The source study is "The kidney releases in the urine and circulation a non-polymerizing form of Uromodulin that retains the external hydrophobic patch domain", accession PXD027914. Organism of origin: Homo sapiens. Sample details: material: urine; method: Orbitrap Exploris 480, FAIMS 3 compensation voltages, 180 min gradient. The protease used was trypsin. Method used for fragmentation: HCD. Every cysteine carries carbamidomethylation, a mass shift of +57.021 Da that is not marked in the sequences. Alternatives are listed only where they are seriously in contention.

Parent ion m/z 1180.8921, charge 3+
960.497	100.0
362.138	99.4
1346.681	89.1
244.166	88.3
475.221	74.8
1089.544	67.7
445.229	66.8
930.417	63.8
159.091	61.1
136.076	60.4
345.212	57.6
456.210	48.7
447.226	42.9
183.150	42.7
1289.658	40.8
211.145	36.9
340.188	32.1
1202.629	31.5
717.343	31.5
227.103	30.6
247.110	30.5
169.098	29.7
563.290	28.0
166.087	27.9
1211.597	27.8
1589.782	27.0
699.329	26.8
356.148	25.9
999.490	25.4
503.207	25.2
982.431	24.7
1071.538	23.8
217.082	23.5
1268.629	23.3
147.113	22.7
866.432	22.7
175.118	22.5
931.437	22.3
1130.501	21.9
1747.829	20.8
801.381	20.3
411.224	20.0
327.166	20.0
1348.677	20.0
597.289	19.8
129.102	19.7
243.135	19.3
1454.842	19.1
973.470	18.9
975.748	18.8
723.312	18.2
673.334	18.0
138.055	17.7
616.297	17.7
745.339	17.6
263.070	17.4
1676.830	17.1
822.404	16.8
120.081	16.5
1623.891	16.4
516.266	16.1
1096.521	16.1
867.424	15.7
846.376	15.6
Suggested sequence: VM[Oxidation]DLPTQEPALGTTCYASGWGSIEPEEFLTPK (firm, 99%)
Chemical formula: C157H238N36O53S2 | Mass error: +1.9 ppm | Bonds covered: 18 of 31 | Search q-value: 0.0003 | Protein: Prostate-specific antigen (KLK3, P07288) | Position in protein: 138-169
Interpreted peaks:
960.497	100.0 "y(8)"
362.138	99.4 "b(3)"
1346.681	89.1 "y(12)"
244.166	88.3 "y(2)"
475.221	74.8 "b(4)"
1089.544	67.7 "y(9)"
445.229	66.8 "n/a"
930.417	63.8 "b(8)"
159.091	61.1 "Imm-W"
136.076	60.4 "Imm-Y"
345.212	57.6 "y(3)"
456.210	48.7 "int PTQE"
447.226	42.9 "a(4)"
183.150	42.7 "int LP-CO"
1289.658	40.8 "y(11)"
211.145	36.9 "int LP"
340.188	32.1 "int IEP"
1202.629	31.5 "y(10)"
717.343	31.5 "int PEEFLT"
227.103	30.6 "int EP"
247.110	30.5 "b(2)"
169.098	29.7 "int PA"
563.290	28.0 "n/a"
166.087	27.9 "n/a"
1211.597	27.8 "b(11)"
1589.782	27.0 "y(14)"
699.329	26.8 "n/a"
356.148	25.9 "n/a"
999.490	25.4 "n/a"
503.207	25.2 "n/a"
982.431	24.7 "n/a"
1071.538	23.8 "y(9)-H2O"
217.082	23.5 "n/a"
1268.629	23.3 "b(12)"
147.113	22.7 "y(1)"
866.432	22.7 "n/a"
175.118	22.5 "n/a"
931.437	22.3 "n/a"
1130.501	21.9 "n/a"
1747.829	20.8 "y(16)"
801.381	20.3 "b(7)"
411.224	20.0 "b(4)-CH4SO"
327.166	20.0 "int PTQ"
1348.677	20.0 "n/a"
597.289	19.8 "n/a"
129.102	19.7 "y(1)-H2O"
243.135	19.3 "int IE"
1454.842	19.1 "n/a"
973.470	18.9 "n/a"
975.748	18.8 "n/a"
723.312	18.2 "n/a"
673.334	18.0 "n/a"
138.055	17.7 "n/a"
616.297	17.7 "int PEEFL"
745.339	17.6 "n/a"
263.070	17.4 "int M[Oxidation]D"
1676.830	17.1 "y(15)"
822.404	16.8 "n/a"
120.081	16.5 "Imm-F"
1623.891	16.4 "n/a"
516.266	16.1 "n/a"
1096.521	16.1 "n/a"
867.424	15.7 "n/a"
846.376	15.6 "n/a"